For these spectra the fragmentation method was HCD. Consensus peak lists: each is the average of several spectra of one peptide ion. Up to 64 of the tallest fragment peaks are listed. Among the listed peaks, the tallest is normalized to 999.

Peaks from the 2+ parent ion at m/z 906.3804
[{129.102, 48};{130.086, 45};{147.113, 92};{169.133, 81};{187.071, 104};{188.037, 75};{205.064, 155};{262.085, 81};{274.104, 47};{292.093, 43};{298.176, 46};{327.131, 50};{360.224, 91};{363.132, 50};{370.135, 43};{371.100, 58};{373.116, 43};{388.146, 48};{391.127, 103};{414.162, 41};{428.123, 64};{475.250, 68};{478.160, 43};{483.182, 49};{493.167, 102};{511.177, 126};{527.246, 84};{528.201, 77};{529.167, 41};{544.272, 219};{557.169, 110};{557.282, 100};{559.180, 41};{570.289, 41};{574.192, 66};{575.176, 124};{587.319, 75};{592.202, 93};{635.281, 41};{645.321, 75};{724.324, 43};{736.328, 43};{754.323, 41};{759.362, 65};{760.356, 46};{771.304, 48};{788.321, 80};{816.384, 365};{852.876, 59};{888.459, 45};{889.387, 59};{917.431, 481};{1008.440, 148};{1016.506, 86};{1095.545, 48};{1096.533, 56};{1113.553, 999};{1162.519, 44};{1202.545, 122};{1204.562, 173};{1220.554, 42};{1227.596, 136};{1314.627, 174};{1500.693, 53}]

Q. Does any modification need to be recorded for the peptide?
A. Yes. To be listed: oxidation on M2, oxidation on S5 and carbamidomethylation on C13.

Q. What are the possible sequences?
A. GM(+15.99)GES(+15.99)NPVTGNTC(+57.02)DNVK
Probability correct: 98%
Also possible: nothing close

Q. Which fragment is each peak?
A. {"147.113": "y1 +K", "360.224": "y3 +NV", "475.250": "y4 +D", "635.281": "y5 +C(+57.02)", "736.328": "y6 +T", "1008.440": "y9 +TGN", "1204.562": "y11 +PV", "205.064": "b2 +GM(+15.99)", "262.085": "b3 +G", "391.127": "b4 +E", "129.102": "y1-H2O", "130.086": "y1-NH3", "889.387": "y8-H2O", "327.131": "b4-CH4SO", "373.116": "b4-H2O", "363.132": "a4"}

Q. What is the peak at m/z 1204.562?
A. Ion: y11. m/z: 1204.562. Corresponds to the last 11 residues (PVTGNTCDNVK), charge 1+.